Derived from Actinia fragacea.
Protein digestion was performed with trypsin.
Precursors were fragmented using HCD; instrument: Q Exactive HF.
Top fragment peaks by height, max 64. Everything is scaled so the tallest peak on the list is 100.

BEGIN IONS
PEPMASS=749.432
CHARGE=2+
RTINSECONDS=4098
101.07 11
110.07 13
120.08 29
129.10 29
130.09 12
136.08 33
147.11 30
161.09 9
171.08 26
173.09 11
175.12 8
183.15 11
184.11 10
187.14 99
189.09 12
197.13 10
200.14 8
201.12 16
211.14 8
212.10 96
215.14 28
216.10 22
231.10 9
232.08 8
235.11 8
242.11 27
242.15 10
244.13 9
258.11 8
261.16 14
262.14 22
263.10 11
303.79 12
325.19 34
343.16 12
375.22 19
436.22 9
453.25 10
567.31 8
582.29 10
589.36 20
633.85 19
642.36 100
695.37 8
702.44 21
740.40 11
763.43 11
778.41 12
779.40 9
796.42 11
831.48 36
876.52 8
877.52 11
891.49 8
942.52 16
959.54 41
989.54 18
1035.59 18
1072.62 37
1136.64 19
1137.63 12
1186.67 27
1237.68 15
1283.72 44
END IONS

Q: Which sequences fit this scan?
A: TLPNIQELTILDK
ID confidence: 99%

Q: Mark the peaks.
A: y1 147.11, y2 262.14, y3 375.22, y5 589.36, y6 702.44, y7 831.48, y8 959.54, y9 1072.62, y10 1186.67, y11 1283.72, y11^2 642.36, b2 215.14, b7 796.42, y1-H2O 129.10, y1-NH3 130.09, y2-H2O 244.13, y8-NH3 942.52, y11-NH3^2 633.85, b2-H2O 197.13, b7-H2O 778.41, b7-NH3 779.40, b8-H2O 891.49, a2 187.14, int LP-CO 183.15, int PN-CO 184.11, int LP 211.14, int PN 212.10, int IQ 242.15, int QE 258.11, int LPN 325.19, int PNIQ 453.25, int PNIQE 582.29, int PNIQEL 695.37, Imm-Q 101.07

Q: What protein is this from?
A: Metalloendopeptidase (LOC116303370, A0A6P8IPE1, Actinia tenebrosa), residues 44 to 56.